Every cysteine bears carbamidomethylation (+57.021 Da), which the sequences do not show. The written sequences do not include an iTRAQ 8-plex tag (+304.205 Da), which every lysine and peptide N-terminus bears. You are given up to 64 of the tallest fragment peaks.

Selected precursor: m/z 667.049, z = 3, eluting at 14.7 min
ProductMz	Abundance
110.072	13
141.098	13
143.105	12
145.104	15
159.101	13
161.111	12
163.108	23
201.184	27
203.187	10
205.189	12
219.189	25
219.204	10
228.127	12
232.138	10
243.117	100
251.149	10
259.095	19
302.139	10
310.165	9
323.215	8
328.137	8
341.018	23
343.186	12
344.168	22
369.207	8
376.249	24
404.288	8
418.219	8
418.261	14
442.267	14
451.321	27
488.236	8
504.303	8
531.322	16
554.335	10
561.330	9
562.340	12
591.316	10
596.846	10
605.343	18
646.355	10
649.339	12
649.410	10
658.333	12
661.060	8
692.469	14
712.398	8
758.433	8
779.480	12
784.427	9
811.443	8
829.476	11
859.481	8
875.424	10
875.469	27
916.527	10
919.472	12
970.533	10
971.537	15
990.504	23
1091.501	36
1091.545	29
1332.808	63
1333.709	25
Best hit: AQTIHDLHSLQK
Reliability: 0.90
Mods: only the fixed ones
Molecular formula: C74[13C]14H147N25[15N]2O25
Monoisotopic mass: 1998.1472 Da
Share of listed intensity explained: 12%
Backbone bonds with an ion: 6 of 11
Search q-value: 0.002
Measured neutral mass: 1998.125 Da
Residues the ladder does not order: T3-D6, L7-H8, L10-Q11
Labelled peaks: 451.32 y(1); 376.25 b(1); 692.47 y(3); 110.07 immonium H; 562.34 y(2)-NH3; 779.48 y(4); 970.53 b(6); 661.06 prec-H2O 3+; 504.30 b(2)

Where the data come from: This one is from Arachis hypogaea. Sample conditions: run type: fraction series; material: shell; extract: high-pH reversed-phase peptide fraction; itraq channels: mixed treatment conditions. Proteins were digested with trypsin. Source instrument: TripleTOF 5600.